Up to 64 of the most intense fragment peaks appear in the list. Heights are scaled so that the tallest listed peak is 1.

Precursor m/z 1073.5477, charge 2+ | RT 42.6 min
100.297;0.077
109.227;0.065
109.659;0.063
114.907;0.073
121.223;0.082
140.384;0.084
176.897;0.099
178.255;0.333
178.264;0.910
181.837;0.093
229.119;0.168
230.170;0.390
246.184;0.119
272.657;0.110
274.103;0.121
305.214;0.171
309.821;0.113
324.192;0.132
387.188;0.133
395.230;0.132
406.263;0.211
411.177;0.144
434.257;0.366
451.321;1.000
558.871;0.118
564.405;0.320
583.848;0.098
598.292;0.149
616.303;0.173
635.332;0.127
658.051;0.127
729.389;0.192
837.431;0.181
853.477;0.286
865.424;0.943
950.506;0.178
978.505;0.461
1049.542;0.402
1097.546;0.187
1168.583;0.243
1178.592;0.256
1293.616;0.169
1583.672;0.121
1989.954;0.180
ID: [TMTpro]-ESNTELAEDC[Carbamidomethyl]EIK[TMTpro]
ID confidence: 0.99
Calculated monoisotopic mass: 2145.0757 Da; Matched intensity: 54%; Bond coverage: 9 of 12; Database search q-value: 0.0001; From protein: Kininogen-1 (Kng1, O08677); Location: 330-342; Taxon: Mus musculus; Measured neutral mass: 2145.081 Da; Stretches of unproven order: S2-N3, T4-E5, C10-E11
Identified fragments: 451.32 -> y1, 865.42 -> b5, 978.51 -> b6, 1049.54 -> b7, 434.26 -> b1, 564.41 -> y2, 853.48 -> y4, 1178.59 -> b8, 1168.58 -> y7, 406.26 -> a1, 1097.55 -> y6, 837.43 -> a5, 950.51 -> a6, 305.21 -> cleaved tag, 1293.62 -> b9, 635.33 -> b3

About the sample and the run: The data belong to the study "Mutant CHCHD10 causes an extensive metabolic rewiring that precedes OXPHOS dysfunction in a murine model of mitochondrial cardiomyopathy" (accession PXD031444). The sample was taken from Mus musculus. The sample: material: heart. Protease used: trypsin. Mass spectrometer: Orbitrap Fusion Lumos. Fragmentation method: HCD.